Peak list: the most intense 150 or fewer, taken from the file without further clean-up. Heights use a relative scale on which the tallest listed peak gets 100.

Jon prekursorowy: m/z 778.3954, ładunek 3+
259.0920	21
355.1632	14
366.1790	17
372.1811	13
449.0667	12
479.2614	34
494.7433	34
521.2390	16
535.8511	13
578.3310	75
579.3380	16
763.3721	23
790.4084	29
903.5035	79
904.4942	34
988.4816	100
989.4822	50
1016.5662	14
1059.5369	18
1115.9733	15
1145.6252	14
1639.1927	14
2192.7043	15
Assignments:
521.2390  y4
763.3721  y6 +EI
988.4816  y8 +PQ
494.7433  y8++
366.1790  b3 +DHL
479.2614  b4 +I
578.3310  b5 +V
790.4084  b7 +PD
903.5035  b8 +I
1016.5662  b9 +L
1145.6252  b10 +E
259.0920  int. EE
355.1632  int. PQE
579.3380  b5 isotope
989.4822  y8 isotope
Putative peptide: DHLIVPDILEEAPQEIC[Carbamidomethyl]DVK (99%)
Modified residues: carbamidomethylation on C17 | Elemental formula: C102H165N25O35S | Matched intensity: 80% | Backbone bonds with an ion: 10 of 19 | Protein: Phosphatidylethanolamine-binding protein (RvY_15986-1, A0A1D1W3J2) | Location: 78-97 | Organism: Ramazzottius varieornatus | Residues the ladder does not order: D1-L3, P6-D7, E11-A12, P13-Q14, E15-I16, C17-K20

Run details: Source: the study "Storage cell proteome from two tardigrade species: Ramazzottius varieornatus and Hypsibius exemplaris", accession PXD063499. Species in the dataset: Ramazzottius varieornatus and Hypsibius exemplaris. Conditions of this sample: material: storage cells; treatment: starved 48 h. Protein cleavage by trypsin. The instrument was Orbitrap Exploris 480, and the fragmentation method was HCD.